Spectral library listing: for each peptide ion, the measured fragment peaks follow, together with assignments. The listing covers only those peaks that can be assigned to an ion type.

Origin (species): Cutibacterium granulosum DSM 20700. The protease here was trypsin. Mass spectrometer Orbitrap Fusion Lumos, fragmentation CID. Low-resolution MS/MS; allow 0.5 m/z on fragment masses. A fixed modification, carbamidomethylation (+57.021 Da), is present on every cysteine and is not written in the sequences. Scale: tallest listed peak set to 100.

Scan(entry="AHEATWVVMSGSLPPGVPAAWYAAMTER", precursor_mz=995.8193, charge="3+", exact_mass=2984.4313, peak_list=[(589.40,10,"y5-18"),(683.45,6,"y12^2"),(685.43,12,"b13^2"),(760.58,10,"y14^2"),(809.17,100,"y15^2"),(841.40,10,"y7"),(842.39,5,"y7+i"),(851.62,18,"b17-18^2"),(860.41,9,"b17^2"),(865.77,5,"y16^2"),(894.46,18,"b8"),(895.29,10,"b8+i"),(1238.58,20,"b12-18 or y23^2"),(1266.76,76,"y11"),(1267.72,10,"y11+i"),(1291.62,11,"b25^2"),(1341.93,8,"b26^2"),(1351.78,45,"b13-18"),(1352.80,43,"b13-18+i"),(1369.72,18,"b13"),(1370.84,16,"b13+i"),(1616.88,39,"y15"),(1617.94,26,"y15+i")])
Reliability: 0.99